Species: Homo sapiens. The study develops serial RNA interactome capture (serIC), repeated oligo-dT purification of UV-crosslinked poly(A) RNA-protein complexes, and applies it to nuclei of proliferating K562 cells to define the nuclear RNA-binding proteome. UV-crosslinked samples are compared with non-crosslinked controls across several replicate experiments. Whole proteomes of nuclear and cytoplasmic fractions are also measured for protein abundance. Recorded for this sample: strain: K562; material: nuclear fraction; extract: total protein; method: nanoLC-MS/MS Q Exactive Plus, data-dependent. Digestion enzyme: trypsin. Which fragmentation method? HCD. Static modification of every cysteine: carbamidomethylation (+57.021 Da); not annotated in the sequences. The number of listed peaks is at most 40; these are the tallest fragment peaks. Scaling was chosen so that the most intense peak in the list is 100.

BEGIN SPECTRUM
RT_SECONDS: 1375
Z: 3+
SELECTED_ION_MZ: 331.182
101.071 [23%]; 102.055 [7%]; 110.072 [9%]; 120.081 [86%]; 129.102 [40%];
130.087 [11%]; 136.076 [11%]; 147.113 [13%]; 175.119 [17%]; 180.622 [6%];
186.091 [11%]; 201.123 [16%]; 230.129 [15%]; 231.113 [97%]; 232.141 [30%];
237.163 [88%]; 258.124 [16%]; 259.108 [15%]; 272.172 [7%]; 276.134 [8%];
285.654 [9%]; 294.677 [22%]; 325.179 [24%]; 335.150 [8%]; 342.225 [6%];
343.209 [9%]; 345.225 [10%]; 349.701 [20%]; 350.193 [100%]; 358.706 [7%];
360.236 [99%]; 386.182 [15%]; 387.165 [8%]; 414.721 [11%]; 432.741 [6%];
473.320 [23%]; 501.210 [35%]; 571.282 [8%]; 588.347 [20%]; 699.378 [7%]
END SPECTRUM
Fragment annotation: y6-NH3^2 (350.193) | y3 (360.236) | y4^2 (237.163) | imm F (120.081) | y1-H2O (129.102) | b4-H2O (501.210) | p-H2O^3 (325.179) | a1 (101.071) | y4 (473.320) | y5^2 (294.677) | y6-H2O^2 (349.701) | y5 (588.347) | b2-H2O (258.124) | b2-NH3 (259.108) | b3-H2O (386.182) | y1 (147.113) | y1-NH3 (130.087) | y3-NH3 (343.209) | b3-NH3 (387.165) | b2 (276.134) | y6-NH3 (699.378) | y6^2 (358.706) | y3-H2O (342.225) | y3^2 (180.622)
First choice: QFQDLGRK 0.99
Chemical formula: C43H70N14O13
Theoretical neutral mass: 990.5247 Da
Source protein: Probable ATP-dependent RNA helicase DDX23 (DDX23, Q9BUQ8)
Location: 197-204
Order not shown by the fragments: Q1-F2, G6-R7